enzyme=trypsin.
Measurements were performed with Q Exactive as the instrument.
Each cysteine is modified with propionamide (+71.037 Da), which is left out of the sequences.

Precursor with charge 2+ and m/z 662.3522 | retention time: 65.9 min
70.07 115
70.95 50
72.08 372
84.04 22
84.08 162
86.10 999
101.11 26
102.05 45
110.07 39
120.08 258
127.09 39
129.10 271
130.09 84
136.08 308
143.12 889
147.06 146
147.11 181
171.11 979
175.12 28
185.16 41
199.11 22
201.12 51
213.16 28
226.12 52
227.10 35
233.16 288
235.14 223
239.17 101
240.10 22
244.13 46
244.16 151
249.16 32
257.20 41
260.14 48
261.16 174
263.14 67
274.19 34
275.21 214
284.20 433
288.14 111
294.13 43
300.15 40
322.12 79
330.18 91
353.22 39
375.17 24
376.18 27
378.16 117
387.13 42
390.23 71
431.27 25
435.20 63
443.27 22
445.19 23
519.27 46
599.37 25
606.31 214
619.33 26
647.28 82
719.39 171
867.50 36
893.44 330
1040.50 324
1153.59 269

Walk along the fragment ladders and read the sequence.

The neutral mass of the precursor (m/z 662.3522, 2+) is 1322.690 Da.

y series (read from the C-terminus; start 19.018, water plus a proton):
y1 147.11: +128.09 = K
y2 275.21: +128.10 = K
y3 390.23: +115.02 = D
y4 519.27: +129.04 = E
y5 606.31: +87.04 = S
y6 719.39: +113.08 = L/I
y7 893.44: +174.05 = C(+71.04)
y8 1040.50: +147.06 = F
y9 1153.59: +113.09 = L/I
From the last y ion to the whole peptide (MH+): 170.11 = tentatively A + V, or G + L/I, order unknown

b-ion ladder, read starting at the N-terminus, from a single proton (1.007):
b2 171.11: +170.10 = tentatively A + V, or G + L/I, order unknown
b3 284.20: +113.09 = L/I
b4 431.27: +147.07 = F

Result: [170.10]LFCLSEDKK, incomplete where a mass is shown. Each L may be isoleucine.

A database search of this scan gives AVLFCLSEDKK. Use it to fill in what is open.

The gap of 170.10 is AV, calculated 170.106.
The whole peptide comes to 1322.690 Da, against 1322.690 measured.

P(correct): 99%
Peak identities:
72.08	Imm-V
84.04	Imm-E-H2O
84.08	Imm-K-NH3
86.10	Imm-L/I
101.11	Imm-K
102.05	Imm-E
120.08	Imm-F
129.10	y1-H2O
130.09	y1-NH3
143.12	a2
147.11	y1
171.11	b2
185.16	internal-VL-CO
201.12	internal-LS
213.16	internal-VL
233.16	internal-LF-CO
244.13	internal-DK
257.20	y2-H2O
260.14	internal-CL-CO
261.16	internal-LF
275.21	y2
284.20	b3
288.14	internal-CL
294.13	internal-FC-CO
322.12	internal-FC
375.17	internal-CLS
390.23	y3
431.27	b4
435.20	internal-LFC
445.19	internal-LSED
519.27	y4
606.31	y5
719.39	y6
893.44	y7
1040.50	y8
1153.59	y9